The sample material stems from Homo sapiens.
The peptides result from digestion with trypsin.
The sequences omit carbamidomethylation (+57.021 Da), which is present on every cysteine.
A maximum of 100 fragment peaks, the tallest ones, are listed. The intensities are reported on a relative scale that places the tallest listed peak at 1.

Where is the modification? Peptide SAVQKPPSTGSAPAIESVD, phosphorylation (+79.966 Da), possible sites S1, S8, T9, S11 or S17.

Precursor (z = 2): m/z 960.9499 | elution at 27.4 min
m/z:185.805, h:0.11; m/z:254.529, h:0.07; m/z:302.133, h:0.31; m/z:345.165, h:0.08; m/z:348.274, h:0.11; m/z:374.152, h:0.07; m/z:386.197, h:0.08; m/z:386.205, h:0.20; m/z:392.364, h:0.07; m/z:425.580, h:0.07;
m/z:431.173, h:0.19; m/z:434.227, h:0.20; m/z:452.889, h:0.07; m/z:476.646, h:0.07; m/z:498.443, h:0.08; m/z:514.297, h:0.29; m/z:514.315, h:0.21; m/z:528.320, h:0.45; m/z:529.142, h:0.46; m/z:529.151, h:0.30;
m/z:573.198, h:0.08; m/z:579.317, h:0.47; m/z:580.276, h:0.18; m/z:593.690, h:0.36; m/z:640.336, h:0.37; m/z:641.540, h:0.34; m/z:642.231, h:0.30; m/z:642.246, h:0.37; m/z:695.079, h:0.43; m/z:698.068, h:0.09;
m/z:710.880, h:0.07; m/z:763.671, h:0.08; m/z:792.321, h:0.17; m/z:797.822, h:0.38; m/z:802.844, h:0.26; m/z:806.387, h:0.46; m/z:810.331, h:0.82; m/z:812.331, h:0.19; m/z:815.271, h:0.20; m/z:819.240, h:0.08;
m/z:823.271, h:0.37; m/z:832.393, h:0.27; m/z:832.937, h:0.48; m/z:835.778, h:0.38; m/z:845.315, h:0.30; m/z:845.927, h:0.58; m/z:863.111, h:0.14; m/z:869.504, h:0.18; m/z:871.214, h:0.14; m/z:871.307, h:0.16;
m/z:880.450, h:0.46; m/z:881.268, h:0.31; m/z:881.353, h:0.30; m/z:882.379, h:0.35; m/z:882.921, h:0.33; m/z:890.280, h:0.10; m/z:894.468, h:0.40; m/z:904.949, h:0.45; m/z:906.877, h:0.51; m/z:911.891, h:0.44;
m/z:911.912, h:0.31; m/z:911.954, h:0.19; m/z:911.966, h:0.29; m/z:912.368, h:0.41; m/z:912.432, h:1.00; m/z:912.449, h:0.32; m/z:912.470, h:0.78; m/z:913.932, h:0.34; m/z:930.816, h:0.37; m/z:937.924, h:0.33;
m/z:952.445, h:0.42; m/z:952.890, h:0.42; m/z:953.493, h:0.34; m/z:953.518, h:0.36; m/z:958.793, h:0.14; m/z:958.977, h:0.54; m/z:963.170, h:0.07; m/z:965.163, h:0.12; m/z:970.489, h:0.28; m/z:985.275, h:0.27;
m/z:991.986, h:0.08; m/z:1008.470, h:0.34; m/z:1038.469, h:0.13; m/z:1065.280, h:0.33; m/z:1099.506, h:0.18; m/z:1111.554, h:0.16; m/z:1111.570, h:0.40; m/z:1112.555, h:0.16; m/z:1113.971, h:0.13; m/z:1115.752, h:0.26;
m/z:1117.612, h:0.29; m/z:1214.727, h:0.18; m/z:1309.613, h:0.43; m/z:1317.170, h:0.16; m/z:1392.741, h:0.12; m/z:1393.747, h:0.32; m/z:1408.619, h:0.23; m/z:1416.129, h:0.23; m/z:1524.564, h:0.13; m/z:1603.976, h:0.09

The observation of b14(2+) at 640.336, y7 at 810.331 and b12 at 1111.570 is consistent with S17 and inconsistent with S11. Judged by b14(2+) at 640.336, y7 at 810.331 and b12 at 1111.570, the fit is to S17 and not to T9. b14(2+) at 640.336, y7 at 810.331 and b12 at 1111.570 will fit S17 but will not fit S8. The modification is placed on S17, which gives SAVQKPPSTGSAPAIES[+79.9663]VD.

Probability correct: 0.99
Explained peaks:
m/z 810.331: y7
m/z 832.937: y17-H3PO4(2+)
m/z 1309.613: y14-H3PO4
m/z 952.445: prec-NH3(2+)
m/z 1111.570: b12
m/z 640.336: b14(2+)
m/z 953.493: b10
m/z 302.133: y3-H3PO4
m/z 881.353: y8
m/z 529.151: y4
m/z 642.231: y5
m/z 911.966: prec-H3PO4(2+)
m/z 514.297: b5
m/z 832.393: y16(2+)
m/z 386.205: b4
m/z 431.173: y4-H3PO4
m/z 792.321: y7-H2O
m/z 1392.741: b15